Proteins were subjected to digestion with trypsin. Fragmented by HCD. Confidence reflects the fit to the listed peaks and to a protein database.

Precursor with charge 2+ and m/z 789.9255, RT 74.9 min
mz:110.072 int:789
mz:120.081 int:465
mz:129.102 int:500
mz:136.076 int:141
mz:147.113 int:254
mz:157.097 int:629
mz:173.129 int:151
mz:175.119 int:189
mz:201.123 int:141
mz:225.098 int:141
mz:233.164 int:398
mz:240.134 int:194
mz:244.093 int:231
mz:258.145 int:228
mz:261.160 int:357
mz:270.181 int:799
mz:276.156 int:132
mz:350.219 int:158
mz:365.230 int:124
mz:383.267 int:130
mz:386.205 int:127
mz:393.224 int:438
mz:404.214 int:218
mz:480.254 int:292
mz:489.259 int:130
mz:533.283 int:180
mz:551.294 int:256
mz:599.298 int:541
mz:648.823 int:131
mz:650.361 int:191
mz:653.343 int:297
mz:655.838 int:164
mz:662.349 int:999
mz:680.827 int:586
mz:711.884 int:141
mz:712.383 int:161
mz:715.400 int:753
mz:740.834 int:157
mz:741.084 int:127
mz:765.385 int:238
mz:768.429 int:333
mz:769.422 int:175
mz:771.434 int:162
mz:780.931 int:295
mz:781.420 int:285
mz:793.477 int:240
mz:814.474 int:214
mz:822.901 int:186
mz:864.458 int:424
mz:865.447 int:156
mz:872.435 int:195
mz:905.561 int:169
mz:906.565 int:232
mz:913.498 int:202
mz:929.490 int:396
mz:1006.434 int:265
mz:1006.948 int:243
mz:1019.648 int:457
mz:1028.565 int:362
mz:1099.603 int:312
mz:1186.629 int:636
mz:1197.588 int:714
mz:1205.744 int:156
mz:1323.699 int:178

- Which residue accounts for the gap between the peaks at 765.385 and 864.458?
  The step is 99.073; valine (V) has residue mass 99.068 and matches it.

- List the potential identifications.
  [Carbamyl]-LVHSAVDVPTIQEK
Certainty: firm

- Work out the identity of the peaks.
  110.072  H immonium
129.102  a(1)
147.113  y(1)
157.097  b(1)
225.098  HS internal
258.145  y(2)-H2O
276.156  y(2)
365.230  a(3)
386.205  y(3)-H2O
393.224  b(3)
404.214  y(3)
480.254  b(4)
533.283  b(5)-H2O
551.294  b(5)
650.361  b(6)
653.343  y(12)-H2O^2+
662.349  y(12)^2+
711.884  y(13)^2+
712.383  y(13)^2+ M+1
715.400  y(6)
765.385  b(7)
781.420  parent-NH3^2+
814.474  y(7)
864.458  b(8)
929.490  y(8)
1028.565  y(9)
1099.603  y(10)
1186.629  y(11)
1323.699  y(12)

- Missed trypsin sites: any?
  No site was missed.

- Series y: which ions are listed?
  y1, y2, y3, y6, y7, y8, y9, y10, y11, y12 and y13.

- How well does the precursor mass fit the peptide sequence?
  Theoretical m/z = 789.9279, thus error = -3.1 ppm.

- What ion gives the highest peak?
  The signal at m/z 662.349 is annotated y(12)^2+: the last 12 residues (HSAVDVPTIQEK), charge 2+.